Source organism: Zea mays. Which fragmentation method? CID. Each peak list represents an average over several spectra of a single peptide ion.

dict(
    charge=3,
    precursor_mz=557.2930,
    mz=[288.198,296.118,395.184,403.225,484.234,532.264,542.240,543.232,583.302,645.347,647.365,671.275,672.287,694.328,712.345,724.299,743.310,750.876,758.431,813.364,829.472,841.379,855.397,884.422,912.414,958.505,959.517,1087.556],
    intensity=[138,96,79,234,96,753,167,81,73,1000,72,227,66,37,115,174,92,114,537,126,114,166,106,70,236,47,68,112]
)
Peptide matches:
1. VAPDTVEEALLEDIR | firm, 99%
Formula: C72H120N18O27; Share of listed intensity explained: 81%; Cleavages seen: 9 of 14; Residues whose order the peaks leave open: V1-T5, I14-R15
Fragment assignments: y(2) 288.198, y(3) 403.225, y(4) 532.264, y(5) 645.347, y(6) 758.431, y(7) 829.472, y(8) 958.505, y(9) 1087.556, b(5) 484.234, b(6) 583.302, b(7) 712.345, b(8) 841.379, b(9) 912.414, b(7)-H2O 694.328, a(9) 884.422, PDTVE internal 542.240, PDTVEE internal 671.275, PDTVEE internal isotope 672.287